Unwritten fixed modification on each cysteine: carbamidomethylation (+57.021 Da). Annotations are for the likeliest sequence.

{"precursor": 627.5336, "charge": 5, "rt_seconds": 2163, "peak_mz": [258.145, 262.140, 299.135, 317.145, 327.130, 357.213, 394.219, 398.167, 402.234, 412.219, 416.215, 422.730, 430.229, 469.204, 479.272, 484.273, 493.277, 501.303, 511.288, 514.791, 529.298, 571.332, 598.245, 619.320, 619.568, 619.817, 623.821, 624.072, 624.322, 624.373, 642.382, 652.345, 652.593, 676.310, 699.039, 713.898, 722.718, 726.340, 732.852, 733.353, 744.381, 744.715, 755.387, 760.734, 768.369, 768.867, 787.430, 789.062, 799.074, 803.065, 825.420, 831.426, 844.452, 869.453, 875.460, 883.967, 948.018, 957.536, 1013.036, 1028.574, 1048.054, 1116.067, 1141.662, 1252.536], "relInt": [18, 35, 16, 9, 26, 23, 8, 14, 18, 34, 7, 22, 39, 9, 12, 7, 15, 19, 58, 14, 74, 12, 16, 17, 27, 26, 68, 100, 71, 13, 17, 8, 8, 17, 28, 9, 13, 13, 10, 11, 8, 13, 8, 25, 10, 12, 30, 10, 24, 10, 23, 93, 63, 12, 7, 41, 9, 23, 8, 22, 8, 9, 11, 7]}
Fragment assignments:
262.140	y2 +DK
787.430	y7
394.219	y7++
844.452	y8 +G
422.730	y8++
957.536	y9 +I
479.272	y9++
1028.574	y10 +A
514.791	y10++
1141.662	y11 +L
571.332	y11++
713.898	y14++ +GEV
883.967	y17++ +PDQ
948.018	y18++ +K
1048.054	y20++ +AE
699.039	y20+++
722.718	y21+++ +A
760.734	y22+++ +N
799.074	y23+++ +D
831.426	y24+++ +P
317.145	b4
430.229	b5 +I
529.298	b6 +V
642.382	b7 +I
875.460	y17-NH3++
299.135	b4-H2O
412.219	b5-H2O
511.288	b6-H2O
624.373	b7-H2O
402.234	a5
501.303	a6
258.145	internal-EK
327.130	internal-PDN
357.213	internal-SGIV
398.167	internal-PDNA
469.204	internal-PDNAA
598.245	internal-PDNAAE
Putative peptide: TASGIVIPDNAAEKPDQGEVLAIGPGKKDDK, 0.99
Elemental formula: C135H225N37O48 | Calculated monoisotopic mass: 3132.6303 Da | Precursor mass error: +0.4 ppm | Bond coverage: 17 of 30 | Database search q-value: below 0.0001 | From protein: Co-chaperonin GroES (groES, Q0KDR8) | Protein's organism: Cupriavidus necator | Residues whose order the peaks leave open: T1-G4, A12-E13, P15-Q17, G18-V20, P25-D29, D30-K31

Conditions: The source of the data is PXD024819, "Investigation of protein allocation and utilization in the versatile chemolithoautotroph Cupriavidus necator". Derived from Cupriavidus necator H16. Sample details: strain: H16 (DSM 428); genome: GCA_000009285.2; material: whole cells; setting: chemostat steady state; medium: minimal medium, ammonium limitation (fructose carbon source); dilution rate: 0.20 per hour. Proteolytic enzyme: trypsin. Note that the data were acquired on Q Exactive HF with HCD fragmentation.